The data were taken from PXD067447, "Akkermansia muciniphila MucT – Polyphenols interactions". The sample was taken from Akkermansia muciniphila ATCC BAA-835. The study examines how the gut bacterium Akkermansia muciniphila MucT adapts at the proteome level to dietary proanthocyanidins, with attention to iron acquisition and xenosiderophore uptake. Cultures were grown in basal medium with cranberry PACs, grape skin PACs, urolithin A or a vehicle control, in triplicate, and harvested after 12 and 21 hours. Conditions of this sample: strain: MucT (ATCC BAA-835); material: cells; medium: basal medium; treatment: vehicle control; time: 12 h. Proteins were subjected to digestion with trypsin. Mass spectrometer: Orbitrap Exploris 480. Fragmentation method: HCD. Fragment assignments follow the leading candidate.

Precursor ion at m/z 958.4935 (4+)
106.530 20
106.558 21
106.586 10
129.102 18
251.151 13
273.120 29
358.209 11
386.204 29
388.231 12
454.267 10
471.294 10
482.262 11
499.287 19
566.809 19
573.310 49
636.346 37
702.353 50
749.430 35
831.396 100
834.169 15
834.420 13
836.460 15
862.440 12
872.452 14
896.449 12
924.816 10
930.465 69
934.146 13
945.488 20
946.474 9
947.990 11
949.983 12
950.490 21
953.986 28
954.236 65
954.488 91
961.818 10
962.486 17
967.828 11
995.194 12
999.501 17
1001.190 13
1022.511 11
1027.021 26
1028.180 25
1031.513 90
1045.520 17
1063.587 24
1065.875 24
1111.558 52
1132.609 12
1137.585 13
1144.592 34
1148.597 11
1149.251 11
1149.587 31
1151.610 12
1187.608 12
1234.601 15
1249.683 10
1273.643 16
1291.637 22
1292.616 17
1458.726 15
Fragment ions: y8 831.396, parent-NH3^4 iso1 954.488, y10 1031.513, y9 930.465, parent-NH3^4 954.236, y32^3 1111.558, y7 702.353, y6 573.310, b6 636.346, b7 749.430, y11 1144.592, y33^3 iso1 1149.587, b3 273.120, b4 386.204, parent-H2O^4 953.986, y19^2 1027.021, y30^3 1028.180, b11 1063.587, y31^3 1065.875, y24^2 1291.637, y18^2 945.488, b12-H2O^2 566.809, b5 499.287, b19-H2O^2 962.486, y12 1273.643, b8 836.460, y23^2 1234.601, y14 1458.726, b27^3 934.146, internal LH 251.151, b22^2 1137.585, b12-H2O 1132.609, y4 388.231, b26^3 896.449, y21^2 1148.597, b5-NH3 482.262, y33^3 1149.251, a4 358.209, b28^3 967.828, a5 471.294, b13 1249.683
Candidate sequences:
  TGNLLHLSGGISVNGDDKYFGKVGQELTVEEGQAAAR, probability 0.99
Molecular formula: C165H264N48O57; Mass error: +5.6 ppm; Organism: Akkermansia muciniphila